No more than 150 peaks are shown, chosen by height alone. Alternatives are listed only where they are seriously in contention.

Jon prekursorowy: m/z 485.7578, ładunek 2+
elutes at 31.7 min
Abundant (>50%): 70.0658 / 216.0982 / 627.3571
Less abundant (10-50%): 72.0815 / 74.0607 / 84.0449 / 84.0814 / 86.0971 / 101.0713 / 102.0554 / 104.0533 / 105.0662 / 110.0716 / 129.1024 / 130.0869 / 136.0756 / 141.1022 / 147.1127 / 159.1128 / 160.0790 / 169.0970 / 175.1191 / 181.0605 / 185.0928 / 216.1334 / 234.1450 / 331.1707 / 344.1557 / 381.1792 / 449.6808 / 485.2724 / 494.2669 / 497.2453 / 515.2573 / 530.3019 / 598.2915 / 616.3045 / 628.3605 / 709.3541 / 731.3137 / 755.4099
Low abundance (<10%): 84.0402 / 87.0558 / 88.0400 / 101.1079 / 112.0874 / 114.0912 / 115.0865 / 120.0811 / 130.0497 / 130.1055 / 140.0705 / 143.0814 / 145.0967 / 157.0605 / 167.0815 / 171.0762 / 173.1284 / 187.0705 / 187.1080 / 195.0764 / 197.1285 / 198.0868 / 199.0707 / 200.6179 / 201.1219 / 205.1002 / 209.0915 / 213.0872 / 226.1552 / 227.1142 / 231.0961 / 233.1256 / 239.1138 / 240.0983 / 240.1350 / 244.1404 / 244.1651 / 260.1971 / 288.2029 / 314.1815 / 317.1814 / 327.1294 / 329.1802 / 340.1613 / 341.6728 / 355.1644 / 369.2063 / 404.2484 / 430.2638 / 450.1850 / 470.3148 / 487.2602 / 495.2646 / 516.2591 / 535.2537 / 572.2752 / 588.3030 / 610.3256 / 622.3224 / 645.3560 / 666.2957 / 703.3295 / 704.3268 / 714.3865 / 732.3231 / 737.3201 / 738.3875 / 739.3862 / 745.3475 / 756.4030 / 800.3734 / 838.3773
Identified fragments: 70.0658 (immonium P), 84.0449 (immonium Q-NH3), 86.0971 (immonium L/I), 101.0713 (immonium Q), 112.0874 (immonium R-NH3), 175.1191 (y1), 198.0868 (b2-H2O), 199.0707 (b2-NH3), 216.0982 (b2), 288.2029 (y2), 314.1815 (y6^2), 327.1294 (b3-NH3), 340.1613 (QPGG internal), 344.1557 (b3), 530.3019 (y5), 610.3256 (y6-NH3), 627.3571 (y6), 628.3605 (y6 13C), 738.3875 (y7-NH3), 739.3862 (y7-NH3 13C), 755.4099 (y7)
ID: SQQPGGQLR
Confidence in the match: confident
Mods: none; Error: +1.9 ppm; Cleavages seen: 5 of 8; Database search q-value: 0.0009; Taxon: Mus musculus; Neutral mass: 969.501 Da; Stretches of unproven order: S1-Q2, G5-Q7

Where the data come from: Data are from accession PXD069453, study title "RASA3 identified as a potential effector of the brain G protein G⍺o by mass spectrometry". Taxon: Mus musculus. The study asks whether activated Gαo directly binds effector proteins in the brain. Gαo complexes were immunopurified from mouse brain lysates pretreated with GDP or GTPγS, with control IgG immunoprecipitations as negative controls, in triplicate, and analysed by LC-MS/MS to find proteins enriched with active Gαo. Sample details: material: whole brain lysate immunoprecipitate; treatment: control IgG IP; extract: gel plug in-gel tryptic digest. Digested with trypsin. MS used: Q Exactive Plus.